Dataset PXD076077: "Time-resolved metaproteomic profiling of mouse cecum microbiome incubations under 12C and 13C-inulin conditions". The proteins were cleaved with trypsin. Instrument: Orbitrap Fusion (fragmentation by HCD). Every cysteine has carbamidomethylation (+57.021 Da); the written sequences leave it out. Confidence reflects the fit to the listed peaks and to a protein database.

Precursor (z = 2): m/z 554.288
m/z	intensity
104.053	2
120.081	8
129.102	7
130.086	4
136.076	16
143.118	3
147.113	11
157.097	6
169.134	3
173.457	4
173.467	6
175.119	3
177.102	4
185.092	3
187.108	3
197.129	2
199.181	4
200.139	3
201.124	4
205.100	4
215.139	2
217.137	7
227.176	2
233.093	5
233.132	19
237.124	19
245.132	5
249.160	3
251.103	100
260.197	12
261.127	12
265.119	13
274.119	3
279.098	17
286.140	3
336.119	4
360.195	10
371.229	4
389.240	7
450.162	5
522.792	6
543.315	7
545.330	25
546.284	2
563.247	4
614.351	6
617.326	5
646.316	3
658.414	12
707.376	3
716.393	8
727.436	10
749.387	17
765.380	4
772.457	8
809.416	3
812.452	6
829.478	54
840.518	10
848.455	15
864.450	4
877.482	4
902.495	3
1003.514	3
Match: DYGNLGVELK, probability 0.99
Modified residues: none
Theoretical neutral mass: 1106.5608 Da
Backbone bonds with an ion: 7 of 9
Precursor neutral mass: 1106.561 Da
Peptide ends: one end was not made by the enzyme
Fragment annotation:
104.053	2	n/a
120.081	8	n/a
129.102	7	y1-H2O
130.086	4	y1-NH3
136.076	16	Y immonium
143.118	3	n/a
147.113	11	y1
157.097	6	GV internal
169.134	3	n/a
173.457	4	n/a
173.467	6	n/a
175.119	3	n/a
177.102	4	n/a
185.092	3	n/a
187.108	3	n/a
197.129	2	n/a
199.181	4	n/a
200.139	3	n/a
201.124	4	n/a
205.100	4	n/a
215.139	2	n/a
217.137	7	n/a
227.176	2	n/a
233.093	5	n/a
233.132	19	n/a
237.124	19	n/a
245.132	5	n/a
249.160	3	n/a
251.103	100	a2
260.197	12	y2
261.127	12	n/a
265.119	13	n/a
274.119	3	n/a
279.098	17	b2
286.140	3	GVE internal
336.119	4	b3
360.195	10	n/a
371.229	4	y3-H2O
389.240	7	y3
450.162	5	b4
522.792	6	n/a
543.315	7	n/a
545.330	25	y5
546.284	2	n/a
563.247	4	b5
614.351	6	n/a
617.326	5	n/a
646.316	3	n/a
658.414	12	y6
707.376	3	n/a
716.393	8	n/a
727.436	10	n/a
749.387	17	n/a
765.380	4	n/a
772.457	8	y7
809.416	3	n/a
812.452	6	y8-NH3
829.478	54	y8
840.518	10	n/a
848.455	15	n/a
864.450	4	n/a
877.482	4	n/a
902.495	3	n/a
1003.514	3	n/a